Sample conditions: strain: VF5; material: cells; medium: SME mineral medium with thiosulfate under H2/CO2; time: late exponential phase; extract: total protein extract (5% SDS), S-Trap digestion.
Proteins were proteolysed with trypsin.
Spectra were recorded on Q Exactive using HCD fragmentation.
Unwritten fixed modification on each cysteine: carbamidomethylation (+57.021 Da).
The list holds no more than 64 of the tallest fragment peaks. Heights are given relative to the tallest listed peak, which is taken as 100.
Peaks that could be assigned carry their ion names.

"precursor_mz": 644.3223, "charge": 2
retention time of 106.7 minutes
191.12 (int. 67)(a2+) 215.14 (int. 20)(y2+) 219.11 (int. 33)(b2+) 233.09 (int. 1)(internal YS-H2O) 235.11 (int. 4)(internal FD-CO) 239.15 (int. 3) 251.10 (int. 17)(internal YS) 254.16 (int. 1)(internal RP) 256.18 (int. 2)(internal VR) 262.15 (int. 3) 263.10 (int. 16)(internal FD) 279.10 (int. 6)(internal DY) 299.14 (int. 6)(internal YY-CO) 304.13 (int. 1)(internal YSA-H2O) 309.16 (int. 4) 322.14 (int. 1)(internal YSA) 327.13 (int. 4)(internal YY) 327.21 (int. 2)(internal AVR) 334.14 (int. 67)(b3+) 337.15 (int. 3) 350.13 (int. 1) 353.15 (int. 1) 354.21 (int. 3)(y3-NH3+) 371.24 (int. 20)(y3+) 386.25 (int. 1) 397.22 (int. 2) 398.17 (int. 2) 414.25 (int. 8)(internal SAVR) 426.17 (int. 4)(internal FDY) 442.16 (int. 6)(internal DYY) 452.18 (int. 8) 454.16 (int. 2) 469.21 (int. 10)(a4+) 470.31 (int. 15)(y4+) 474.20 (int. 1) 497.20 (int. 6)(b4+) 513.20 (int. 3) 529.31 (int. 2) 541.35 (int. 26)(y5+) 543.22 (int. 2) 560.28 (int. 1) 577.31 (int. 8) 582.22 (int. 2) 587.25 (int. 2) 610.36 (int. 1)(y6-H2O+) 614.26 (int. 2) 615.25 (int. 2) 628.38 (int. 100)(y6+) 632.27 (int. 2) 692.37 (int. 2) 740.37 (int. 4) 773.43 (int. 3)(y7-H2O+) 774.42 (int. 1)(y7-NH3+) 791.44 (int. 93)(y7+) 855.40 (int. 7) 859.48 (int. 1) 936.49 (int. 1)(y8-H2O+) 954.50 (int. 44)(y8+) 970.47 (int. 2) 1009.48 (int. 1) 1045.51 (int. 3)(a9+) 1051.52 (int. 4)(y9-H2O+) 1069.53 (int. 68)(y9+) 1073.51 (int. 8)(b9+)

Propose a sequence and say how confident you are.
AFDYYSAVRPV, probability 99%

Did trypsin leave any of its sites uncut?
It has none.

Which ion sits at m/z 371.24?
m/z 371.24, ion y3+, the last 3 residues (RPV), charge 1+.

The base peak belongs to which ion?
m/z: 628.38 | Ion: y6+ | Description: the last 6 residues (SAVRPV), charge 1+